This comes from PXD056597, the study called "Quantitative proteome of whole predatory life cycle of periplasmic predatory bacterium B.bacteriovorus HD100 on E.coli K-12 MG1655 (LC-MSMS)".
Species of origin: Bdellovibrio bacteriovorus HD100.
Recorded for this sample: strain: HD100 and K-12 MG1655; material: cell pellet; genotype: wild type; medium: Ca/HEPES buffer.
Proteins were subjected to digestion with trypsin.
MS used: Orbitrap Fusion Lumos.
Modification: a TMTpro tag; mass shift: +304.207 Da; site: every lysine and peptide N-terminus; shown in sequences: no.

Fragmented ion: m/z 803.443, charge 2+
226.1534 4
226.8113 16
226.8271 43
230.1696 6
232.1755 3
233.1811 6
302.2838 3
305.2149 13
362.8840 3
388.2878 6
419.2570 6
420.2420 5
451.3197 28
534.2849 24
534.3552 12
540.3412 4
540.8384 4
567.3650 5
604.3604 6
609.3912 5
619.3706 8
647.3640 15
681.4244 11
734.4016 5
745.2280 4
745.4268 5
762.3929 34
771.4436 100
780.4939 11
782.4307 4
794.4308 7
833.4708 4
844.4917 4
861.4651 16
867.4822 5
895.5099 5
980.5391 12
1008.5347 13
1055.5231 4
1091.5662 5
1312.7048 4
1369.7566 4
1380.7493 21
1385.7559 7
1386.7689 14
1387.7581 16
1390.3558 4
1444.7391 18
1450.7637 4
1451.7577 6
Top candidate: NDIDVFM[Oxidation]K
Conf.: 99%
Other possibilities: none found
Formula: C59[13C]14H118N12[15N]4O21S; Theoretical neutral mass: 1604.8729 Da; Explained intensity: 58%; Bond coverage: 7 of 7; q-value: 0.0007
Interpreted peaks:
cleaved tag 305.2149
b1 419.2570
y1 451.3197
b2 534.2849
y2-64 534.3552
a3 619.3706
b3 647.3640
y3-64 681.4244
a4 734.4016
y3 745.4268
b4 762.3929
precursor-64^2+ 771.4436
y4-64 780.4939
precursor-18^2+ 794.4308
a5 833.4708
y4 844.4917
b5 861.4651
a6 980.5391
b6 1008.5347
b7-64 1091.5662